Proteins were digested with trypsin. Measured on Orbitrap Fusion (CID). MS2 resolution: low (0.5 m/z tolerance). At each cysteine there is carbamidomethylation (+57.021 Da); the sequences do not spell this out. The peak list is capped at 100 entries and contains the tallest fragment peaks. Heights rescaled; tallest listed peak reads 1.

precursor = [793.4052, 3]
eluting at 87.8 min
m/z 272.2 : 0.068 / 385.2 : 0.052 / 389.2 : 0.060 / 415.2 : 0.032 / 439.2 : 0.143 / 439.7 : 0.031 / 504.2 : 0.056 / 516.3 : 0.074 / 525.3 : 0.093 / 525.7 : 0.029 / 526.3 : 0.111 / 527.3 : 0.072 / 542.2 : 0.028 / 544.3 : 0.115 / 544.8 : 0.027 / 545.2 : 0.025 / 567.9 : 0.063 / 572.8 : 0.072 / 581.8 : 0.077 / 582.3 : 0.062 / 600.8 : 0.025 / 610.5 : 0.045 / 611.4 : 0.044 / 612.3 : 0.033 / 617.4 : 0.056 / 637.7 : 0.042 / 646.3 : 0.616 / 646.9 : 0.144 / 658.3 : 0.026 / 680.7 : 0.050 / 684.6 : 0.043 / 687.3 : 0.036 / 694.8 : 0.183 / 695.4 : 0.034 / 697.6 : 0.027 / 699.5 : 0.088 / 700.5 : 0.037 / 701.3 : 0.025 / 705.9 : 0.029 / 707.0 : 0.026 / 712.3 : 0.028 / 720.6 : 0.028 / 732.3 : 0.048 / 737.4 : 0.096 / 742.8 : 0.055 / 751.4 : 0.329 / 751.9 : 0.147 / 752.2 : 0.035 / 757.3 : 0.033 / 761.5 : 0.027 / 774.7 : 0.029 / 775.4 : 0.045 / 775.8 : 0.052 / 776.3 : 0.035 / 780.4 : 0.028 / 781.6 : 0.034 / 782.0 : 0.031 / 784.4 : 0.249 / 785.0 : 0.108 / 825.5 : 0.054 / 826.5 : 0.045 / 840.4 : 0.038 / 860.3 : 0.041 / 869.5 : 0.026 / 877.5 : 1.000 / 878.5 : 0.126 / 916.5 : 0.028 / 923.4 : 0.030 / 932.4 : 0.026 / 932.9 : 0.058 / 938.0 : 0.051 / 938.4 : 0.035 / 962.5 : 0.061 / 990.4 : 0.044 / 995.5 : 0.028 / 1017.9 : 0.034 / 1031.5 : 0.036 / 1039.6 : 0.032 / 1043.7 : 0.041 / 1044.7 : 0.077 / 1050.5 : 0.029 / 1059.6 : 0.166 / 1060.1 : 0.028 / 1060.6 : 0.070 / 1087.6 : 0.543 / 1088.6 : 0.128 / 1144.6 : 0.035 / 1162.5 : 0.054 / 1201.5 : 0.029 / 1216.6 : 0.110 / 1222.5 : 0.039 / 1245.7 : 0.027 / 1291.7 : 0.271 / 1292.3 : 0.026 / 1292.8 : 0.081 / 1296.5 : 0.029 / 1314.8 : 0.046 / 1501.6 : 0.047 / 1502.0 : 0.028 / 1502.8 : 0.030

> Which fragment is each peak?
y3 (389.2); y7²⁺ (439.2); b9²⁺ (525.3); y9²⁺ (544.3); y5 (617.4); b11²⁺ (646.3); b12²⁺ (694.8); b6 (712.3); b13²⁺ (751.4); y6 (780.4); b7 (825.5); y15²⁺ (869.5); y7 (877.5); y7 13C (878.5); b8 (962.5); y8 (990.4); y18²⁺ (1059.6); y9 (1087.6); y9 13C (1088.6); b10 (1162.5); y10 (1216.6); b11 (1291.7)

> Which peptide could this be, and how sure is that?
IFNEHALHSIEPLPYLDNQK (prob. 99%)